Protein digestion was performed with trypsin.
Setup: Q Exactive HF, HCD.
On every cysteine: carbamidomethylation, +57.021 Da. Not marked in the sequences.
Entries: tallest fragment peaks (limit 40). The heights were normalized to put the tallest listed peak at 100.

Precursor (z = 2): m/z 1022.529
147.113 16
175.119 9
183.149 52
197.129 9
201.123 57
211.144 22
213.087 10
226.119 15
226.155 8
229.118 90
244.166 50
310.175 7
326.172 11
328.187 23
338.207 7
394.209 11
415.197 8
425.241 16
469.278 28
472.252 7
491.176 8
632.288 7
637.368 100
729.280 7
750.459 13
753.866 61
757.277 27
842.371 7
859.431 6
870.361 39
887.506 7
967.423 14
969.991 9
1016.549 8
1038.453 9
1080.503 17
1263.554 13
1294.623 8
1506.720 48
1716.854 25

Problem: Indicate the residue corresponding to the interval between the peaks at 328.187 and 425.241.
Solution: The step is 97.054; proline (P) has residue mass 97.053 and matches it.

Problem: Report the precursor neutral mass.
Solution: 2043.043 Da; that is (m/z − 1.00728) times 2.

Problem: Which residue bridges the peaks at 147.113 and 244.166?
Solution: The residue mass of proline (P) is 97.053, which matches the gap of 97.053.

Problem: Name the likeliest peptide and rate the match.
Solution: DLVPIPDYDEHIPAPQPK - 0.99

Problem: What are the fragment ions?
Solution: y1 147.113, y2 244.166, y4 469.278, y6 637.368, y7 750.459, y8 887.506, y9 1016.549, y13 1506.720, y13(2+) 753.866, y15 1716.854, b2 229.118, b3 328.187, b4 425.241, y2-H2O 226.155, b3-H2O 310.175, a2 201.123, internal-PI-CO 183.149, internal-VP 197.129, internal-PI 211.144, internal-PD 213.087, internal-PQ 226.119, internal-IPD 326.172, internal-PAPQ 394.209, internal-PDYD 491.176, internal-PDYDEH 757.277

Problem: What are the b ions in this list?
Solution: b2, b3 and b4.

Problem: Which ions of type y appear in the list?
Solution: y1, y2, y4, y6, y7, y8, y9, y13 and y15.

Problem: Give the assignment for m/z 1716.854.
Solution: The m/z 1716.854 peak is y15, meaning the last 15 residues (PIPDYDEHIPAPQPK), charge 1+.

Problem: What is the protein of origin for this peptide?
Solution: V-type proton ATPase 116 kDa subunit a 3 (vha-6, G5EGP4, Caenorhabditis elegans), residues 75 to 92.